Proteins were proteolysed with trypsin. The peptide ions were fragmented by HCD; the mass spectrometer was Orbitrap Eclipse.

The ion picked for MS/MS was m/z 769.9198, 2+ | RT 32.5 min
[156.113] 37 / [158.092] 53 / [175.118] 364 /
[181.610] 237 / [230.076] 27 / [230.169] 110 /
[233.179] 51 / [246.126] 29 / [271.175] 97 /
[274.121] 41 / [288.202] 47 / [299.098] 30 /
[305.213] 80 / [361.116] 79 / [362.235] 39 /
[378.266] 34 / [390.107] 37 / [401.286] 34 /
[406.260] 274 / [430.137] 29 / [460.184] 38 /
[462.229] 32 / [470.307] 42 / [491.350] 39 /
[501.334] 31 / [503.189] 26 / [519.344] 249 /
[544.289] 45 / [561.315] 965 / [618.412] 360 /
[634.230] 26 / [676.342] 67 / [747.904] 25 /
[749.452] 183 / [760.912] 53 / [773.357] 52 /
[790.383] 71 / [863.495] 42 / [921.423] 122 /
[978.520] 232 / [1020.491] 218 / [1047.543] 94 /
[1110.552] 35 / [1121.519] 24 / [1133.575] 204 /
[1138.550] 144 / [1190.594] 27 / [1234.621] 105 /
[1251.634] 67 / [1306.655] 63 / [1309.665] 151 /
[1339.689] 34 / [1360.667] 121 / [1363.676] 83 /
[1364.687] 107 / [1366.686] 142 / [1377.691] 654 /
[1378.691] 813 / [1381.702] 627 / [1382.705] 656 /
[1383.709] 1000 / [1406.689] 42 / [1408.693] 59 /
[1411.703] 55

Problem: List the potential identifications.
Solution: [+304.2071]-TIVMNDC[+57.0215]IIR
Confidence: 99%

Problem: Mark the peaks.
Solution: 175.118 (y1), 288.202 (y2), 401.286 (y3), 561.315 (y4), 676.342 (y5), 790.383 (y6), 921.423 (y7), 1020.491 (y8), 1133.575 (y9), 406.260 (b1), 519.344 (b2), 618.412 (b3), 749.452 (b4), 863.495 (b5), 978.520 (b6), 1138.550 (b7), 1251.634 (b8), 158.092 (y1-NH3), 271.175 (y2-NH3), 544.289 (y4-NH3), 773.357 (y6-NH3), 501.334 (b2-H2O), 1121.519 (b7-NH3), 378.266 (a1), 491.350 (a2), 1110.552 (a7), 760.912 (prec-H2O^2+), 230.076 (int(ND)), 246.126 (int(C[+57.0215]I-CO)), 274.121 (int(C[+57.0215]I)), 361.116 (int(MND)), 390.107 (int(NDC[+57.0215])), 460.184 (int(VMND)), 503.189 (int(NDC[+57.0215]I)), 305.213 (tag ion)

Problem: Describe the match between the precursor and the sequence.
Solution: The error is -2.0 ppm relative to the theoretical m/z of 769.9213.

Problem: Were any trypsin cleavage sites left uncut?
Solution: No missed sites.